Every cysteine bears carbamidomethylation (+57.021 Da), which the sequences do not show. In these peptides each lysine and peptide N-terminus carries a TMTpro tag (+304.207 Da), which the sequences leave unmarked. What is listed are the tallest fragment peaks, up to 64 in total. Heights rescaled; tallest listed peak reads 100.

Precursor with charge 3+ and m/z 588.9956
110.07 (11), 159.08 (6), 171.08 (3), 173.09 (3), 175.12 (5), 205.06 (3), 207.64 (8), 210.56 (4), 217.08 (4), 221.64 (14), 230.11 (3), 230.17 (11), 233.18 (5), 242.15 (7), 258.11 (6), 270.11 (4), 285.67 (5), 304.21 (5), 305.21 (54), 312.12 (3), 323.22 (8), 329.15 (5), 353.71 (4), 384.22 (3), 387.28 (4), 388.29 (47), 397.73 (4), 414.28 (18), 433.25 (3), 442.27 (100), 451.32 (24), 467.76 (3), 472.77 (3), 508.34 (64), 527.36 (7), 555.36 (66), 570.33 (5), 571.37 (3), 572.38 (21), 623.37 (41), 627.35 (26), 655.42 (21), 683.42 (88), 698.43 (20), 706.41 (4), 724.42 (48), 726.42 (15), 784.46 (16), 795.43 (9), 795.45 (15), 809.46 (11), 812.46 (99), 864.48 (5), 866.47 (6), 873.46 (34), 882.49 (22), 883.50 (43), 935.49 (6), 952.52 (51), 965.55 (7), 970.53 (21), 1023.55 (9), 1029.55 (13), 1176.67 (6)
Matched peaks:
| m/z | ion |
|---|---|
| 451.32 | y1 +K |
| 508.34 | y2 +G |
| 623.37 | y3 +D |
| 724.42 | y4 +T |
| 795.45 | y5 +A |
| 882.49 | y6 +S |
| 442.27 | b1 +H |
| 221.64 | b1^2 |
| 555.36 | b2 +L |
| 683.42 | b3 +Q |
| 812.46 | b4 +E |
| 883.50 | b5 +A |
| 970.53 | b6 +S |
| 706.41 | y4-H2O |
| 353.71 | y4-H2O^2 |
| 864.48 | y6-H2O |
| 795.43 | b4-NH3 |
| 397.73 | b4-H2O^2 |
| 866.47 | b5-NH3 |
| 433.25 | b5-H2O^2 |
| 952.52 | b6-H2O |
| 1023.55 | b7-H2O |
| 414.28 | a1 |
| 527.36 | a2 |
| 655.42 | a3 |
| 784.46 | a4 |
| 159.08 | int. AS |
| 173.09 | int. AT |
| 217.08 | int. TD |
| 230.11 | int. ASA |
| 242.15 | int. LQ |
| 258.11 | int. QE |
| 329.15 | int. QEA |
| 110.07 | imm(H) |
| 305.21 | whole tag |
Leading candidate: HLQEASATDGK
P(correct): 99%
Formula: C63[13C]14H127N17[15N]4O25
Mass error: -0.8 ppm
Explained intensity: 76%
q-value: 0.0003
Source protein: Protein GPR107 (GPR107, A0A9F5MU56)
Position in protein: 412-422
Organism: Python bivittatus
Residues the ladder does not order: none

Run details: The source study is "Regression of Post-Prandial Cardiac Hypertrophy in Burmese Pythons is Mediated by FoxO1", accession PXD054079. Species: Python bivittatus. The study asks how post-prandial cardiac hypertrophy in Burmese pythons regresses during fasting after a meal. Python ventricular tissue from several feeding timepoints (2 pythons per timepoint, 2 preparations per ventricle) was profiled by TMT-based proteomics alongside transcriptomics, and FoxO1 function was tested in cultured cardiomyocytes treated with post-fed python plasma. Experimental condition: material: heart ventricle tissue; mixed: pooled feeding timepoints (TMT multiplex). The enzyme used for digestion was trypsin. The mass spectrometer was Q Exactive HF-X. These are deconvoluted peaks, so an ion of higher charge, the precursor included, can appear at its 1+ m/z.